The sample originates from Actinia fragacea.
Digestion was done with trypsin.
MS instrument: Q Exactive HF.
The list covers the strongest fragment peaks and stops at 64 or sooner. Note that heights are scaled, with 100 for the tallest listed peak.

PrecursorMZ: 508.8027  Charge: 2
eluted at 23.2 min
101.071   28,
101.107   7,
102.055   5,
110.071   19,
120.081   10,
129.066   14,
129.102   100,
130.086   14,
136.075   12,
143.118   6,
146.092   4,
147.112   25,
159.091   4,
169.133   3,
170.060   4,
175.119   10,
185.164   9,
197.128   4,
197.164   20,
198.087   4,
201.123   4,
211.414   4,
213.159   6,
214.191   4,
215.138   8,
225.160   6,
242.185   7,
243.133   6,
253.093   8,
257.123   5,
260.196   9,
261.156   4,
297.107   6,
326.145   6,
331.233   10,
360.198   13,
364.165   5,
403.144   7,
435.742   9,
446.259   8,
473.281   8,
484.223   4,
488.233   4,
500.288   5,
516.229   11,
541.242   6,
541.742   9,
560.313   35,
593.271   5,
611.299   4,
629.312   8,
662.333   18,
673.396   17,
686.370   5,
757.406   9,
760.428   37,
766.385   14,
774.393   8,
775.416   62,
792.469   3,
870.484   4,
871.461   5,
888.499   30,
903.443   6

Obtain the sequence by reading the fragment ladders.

A neutral mass of 1015.591 Da follows from the precursor at m/z 508.8027 with charge 2+.

The y ions, taken from the C-terminus, build up from water plus a proton (19.018):
y1 147.112: +128.094 = K
y2 260.196: +113.084 = L/I
y3 331.233: +71.037 = A
y4 446.259: +115.026 = D
y6 662.333: +216.074 = perhaps D + T, or E + S (order unknown)
y7 775.416: +113.083 = L/I
y8 888.499: +113.083 = L/I
Beyond the last y ion, up to the whole peptide (MH+): 128.10 = K

b-ion series, N-terminus onward, starting at 1.007 (a proton):
b2 242.185: +241.178 = perhaps K + L/I (order unknown)
b(n) 686.370: +444.185 = a gap, left open
b(n) 757.406: +71.036 = A
b(n) 870.484: +113.078 = L/I
From the final b ion to the full peptide (MH+, water subtracted): 128.10 = K

That gives KLL(216.074 Da)DALK; these steps do not settle the rest. Any L could be I.

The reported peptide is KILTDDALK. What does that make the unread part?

The gap of 216.074 is TD, calculated 216.075.
Calculated mass 1015.591 Da; observed 1015.591 Da.

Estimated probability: 99%
Annotated peaks: 101.11 -> a1 | 129.10 -> y1-H2O | 130.09 -> y1-NH3 | 147.11 -> y1 | 214.19 -> a2 | 225.16 -> b2-NH3 | 242.19 -> b2 | 260.20 -> y2 | 331.23 -> y3 | 403.14 -> int. TDDA | 446.26 -> y4 | 500.29 -> precursor-NH3²⁺ | 662.33 -> y6 | 686.37 -> b6 | 757.41 -> b7 | 775.42 -> y7 | 870.48 -> b8 | 888.50 -> y8